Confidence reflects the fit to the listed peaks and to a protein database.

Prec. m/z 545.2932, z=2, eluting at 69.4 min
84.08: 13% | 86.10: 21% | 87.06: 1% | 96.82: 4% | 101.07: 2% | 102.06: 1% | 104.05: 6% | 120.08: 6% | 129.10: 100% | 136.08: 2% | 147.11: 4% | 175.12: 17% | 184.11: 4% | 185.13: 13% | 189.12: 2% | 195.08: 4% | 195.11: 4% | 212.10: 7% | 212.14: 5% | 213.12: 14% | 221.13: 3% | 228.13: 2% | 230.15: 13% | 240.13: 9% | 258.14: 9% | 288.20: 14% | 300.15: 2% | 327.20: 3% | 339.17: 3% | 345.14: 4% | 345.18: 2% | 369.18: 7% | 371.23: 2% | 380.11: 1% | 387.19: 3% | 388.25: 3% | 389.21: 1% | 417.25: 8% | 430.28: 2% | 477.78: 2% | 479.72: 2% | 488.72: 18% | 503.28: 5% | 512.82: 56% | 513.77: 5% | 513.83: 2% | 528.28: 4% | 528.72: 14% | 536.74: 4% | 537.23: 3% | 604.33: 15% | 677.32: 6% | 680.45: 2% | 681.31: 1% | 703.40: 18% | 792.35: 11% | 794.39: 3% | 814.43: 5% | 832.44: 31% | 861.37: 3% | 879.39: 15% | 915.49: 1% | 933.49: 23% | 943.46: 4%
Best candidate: [+57.0215]-VTEVTDQLK
Confidence: fairly confident, 85%
Modifications: carbamidomethylation on the N-terminus
Formula: C46H80N12O18
Calculated monoisotopic mass: 1088.5714 Da
Precursor error: +0.5 ppm
Cleavages seen: 7 of 8
Stretches of unproven order: Q7-L8
Annotated peaks: y1 = 147.11 | y3 = 388.25 | y4 = 503.28 | y5 = 604.33 | y6 = 703.40 | y7 = 832.44 | y8 = 933.49 | b2 = 258.14 | b3 = 387.19 | b8 = 943.46 | y3-NH3 = 371.23 | y7-H2O = 814.43 | b2-H2O = 240.13 | b3-H2O = 369.18 | a1 = 129.10 | a2 = 230.15 | int(TDQ) = 345.14 | Imm-K-NH3 = 84.08 | Imm-L/I = 86.10 | Imm-Q = 101.07 | Imm-E = 102.06

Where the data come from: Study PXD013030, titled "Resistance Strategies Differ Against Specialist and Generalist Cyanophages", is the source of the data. Experimental condition: organism: Synechococcus; treatment: cyanophage infection. Peptides were generated by digestion with trypsin. Instrument: Q Exactive, HCD.